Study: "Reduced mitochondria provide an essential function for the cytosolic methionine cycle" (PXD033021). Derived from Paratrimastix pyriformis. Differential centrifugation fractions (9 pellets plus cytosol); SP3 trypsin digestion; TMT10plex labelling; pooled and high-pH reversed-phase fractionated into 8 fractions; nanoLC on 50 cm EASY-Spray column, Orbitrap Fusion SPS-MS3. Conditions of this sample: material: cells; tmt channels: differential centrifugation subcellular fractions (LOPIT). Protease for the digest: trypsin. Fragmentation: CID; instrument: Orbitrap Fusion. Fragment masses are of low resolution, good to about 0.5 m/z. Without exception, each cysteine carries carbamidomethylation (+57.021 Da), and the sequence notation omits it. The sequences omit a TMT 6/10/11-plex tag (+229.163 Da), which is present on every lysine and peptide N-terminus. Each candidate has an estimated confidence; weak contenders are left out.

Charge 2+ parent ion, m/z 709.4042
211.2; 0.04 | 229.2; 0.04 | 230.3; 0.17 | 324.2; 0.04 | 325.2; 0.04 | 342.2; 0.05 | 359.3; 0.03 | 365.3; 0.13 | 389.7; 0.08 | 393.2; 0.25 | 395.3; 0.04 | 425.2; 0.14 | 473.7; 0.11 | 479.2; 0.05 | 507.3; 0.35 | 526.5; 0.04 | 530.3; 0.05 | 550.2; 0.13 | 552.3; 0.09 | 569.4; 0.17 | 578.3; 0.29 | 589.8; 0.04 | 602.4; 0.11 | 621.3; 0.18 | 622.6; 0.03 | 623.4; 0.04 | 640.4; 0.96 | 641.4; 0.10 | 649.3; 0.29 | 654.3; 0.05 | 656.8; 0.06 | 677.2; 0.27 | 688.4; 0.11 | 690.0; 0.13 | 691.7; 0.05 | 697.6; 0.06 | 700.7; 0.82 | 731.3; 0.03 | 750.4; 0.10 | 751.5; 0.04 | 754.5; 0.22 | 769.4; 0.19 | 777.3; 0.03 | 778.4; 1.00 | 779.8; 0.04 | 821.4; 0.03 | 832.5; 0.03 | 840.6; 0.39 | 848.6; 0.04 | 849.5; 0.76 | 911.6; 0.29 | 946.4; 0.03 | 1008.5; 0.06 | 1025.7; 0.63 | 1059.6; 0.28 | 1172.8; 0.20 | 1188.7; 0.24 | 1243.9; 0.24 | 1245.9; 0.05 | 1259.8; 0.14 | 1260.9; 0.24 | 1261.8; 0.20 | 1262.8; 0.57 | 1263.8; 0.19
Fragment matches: b5 (778.4), y6 (640.4), prec-H2O++ (700.7), b6 (849.5), y10 (1025.7), y8 (840.6), b2 (507.3), b3 (578.3), y9 (911.6), b4 (649.3), b8 (1059.6), b1 (393.2), b9 (1172.8), y7 (769.4), y5 (569.4), a1 (365.3), a3 (550.2), y6 13C (641.4), a5 (750.4), y5-NH3 (552.3), y10-NH3 (1008.5), a2 (479.2), y3-NH3 (342.2), y2-NH3 (229.2), y6-NH3 (623.4), b7 (946.4), y3 (359.3), b6-NH3 (832.5)
Match: YNAAEAPLLAR
Confidence: confident, 99%
Close rivals: nothing close
Modifications: only the fixed ones
Molecular formula: C61[13C]4H105N16[15N]O18
Calculated mass: 1416.7928 Da
Share of listed intensity explained: 65%
Bonds covered: 9 of 10
Source protein: Dynein outer arm light chain (PAPYR_3749, A0ABQ8ULG1)
Residues: 48-58
Taxon: Paratrimastix pyriformis
Observed mass: 1416.794 Da
Residues the ladder does not order: A10-R11